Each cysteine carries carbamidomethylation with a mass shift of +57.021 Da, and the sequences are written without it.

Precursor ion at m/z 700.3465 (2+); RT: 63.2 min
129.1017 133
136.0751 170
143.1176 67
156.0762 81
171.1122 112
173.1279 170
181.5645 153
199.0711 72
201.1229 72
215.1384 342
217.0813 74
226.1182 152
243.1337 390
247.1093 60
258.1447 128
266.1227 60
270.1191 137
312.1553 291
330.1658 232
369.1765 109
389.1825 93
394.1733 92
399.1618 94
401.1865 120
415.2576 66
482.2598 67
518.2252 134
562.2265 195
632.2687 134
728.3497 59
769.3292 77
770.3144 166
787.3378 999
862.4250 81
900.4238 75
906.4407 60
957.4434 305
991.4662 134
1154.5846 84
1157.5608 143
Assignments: 136.08 (immonium Y); 143.12 (int(IG-CO)); 156.08 (y_1); 171.11 (int(IG)); 173.13 (int(SI-CO)); 199.07 (int(ES-H2O)); 201.12 (int(SI)); 215.14 (a_2); 217.08 (int(ES)); 226.12 (int(PQ)); 243.13 (b_2); 258.14 (int(SIG)); 270.12 (y_2); 312.16 (b_3-H2O); 330.17 (b_3); 389.18 (int(PQY)); 394.17 (y_6 2+); 399.16 (y_3); 482.26 (b_5-H2O); 518.23 (int(PQYE)); 562.23 (y_4); 632.27 (int(PQYEN)); 769.33 (y_6-H2O); 770.31 (y_6-NH3); 787.34 (y_6); 900.42 (y_7); 957.44 (y_8); 1157.56 (y_10)
First choice: LESIGLPQYENH (high, 99%)
Modified residues: none
Theoretical neutral mass: 1398.6779 Da
Mass error: +0.4 ppm
Bonds covered: 9 of 11
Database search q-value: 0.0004
Cleavage: one end was not made by the enzyme

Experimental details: Sample organism: Homo sapiens. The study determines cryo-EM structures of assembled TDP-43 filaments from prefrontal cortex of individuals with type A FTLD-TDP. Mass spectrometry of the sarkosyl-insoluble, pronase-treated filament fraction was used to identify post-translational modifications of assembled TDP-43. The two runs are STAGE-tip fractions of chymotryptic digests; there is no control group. enzyme=chymotrypsin. Which instrument and fragmentation? Orbitrap Eclipse and HCD.